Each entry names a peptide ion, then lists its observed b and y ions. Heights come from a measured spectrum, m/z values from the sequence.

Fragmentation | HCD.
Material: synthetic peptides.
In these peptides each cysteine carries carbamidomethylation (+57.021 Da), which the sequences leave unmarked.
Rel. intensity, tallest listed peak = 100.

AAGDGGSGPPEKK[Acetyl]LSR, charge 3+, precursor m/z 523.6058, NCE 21
143.081 17 b2
200.103 3 b3
315.130 6 b4
337.221 1 y5^2
498.795 4 y8^2
527.306 9 y9^2
570.822 6 y10^2
599.333 8 y11^2
627.844 27 y12^2
685.357 11 y13^2
713.868 100 y14^2
749.386 8 y15^2

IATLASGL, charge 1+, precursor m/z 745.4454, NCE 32
132.102 6 y1
185.128 27 b2
189.123 8 y2
276.155 11 y3
286.176 100 b3
347.193 11 y4
399.260 11 b4
460.277 5 y5
470.297 10 b5
557.329 3 b6
632.361 2 y7

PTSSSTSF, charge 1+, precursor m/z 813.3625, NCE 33
199.108 100 b2
286.140 58 b3
373.172 46 b4
460.204 64 b5

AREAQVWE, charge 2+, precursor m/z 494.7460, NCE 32
148.060 26 y1
228.146 2 b2
278.646 5 b5^2
334.140 22 y2
357.188 3 b3
428.225 8 b4
556.284 63 b5
655.352 100 b6
841.432 20 b7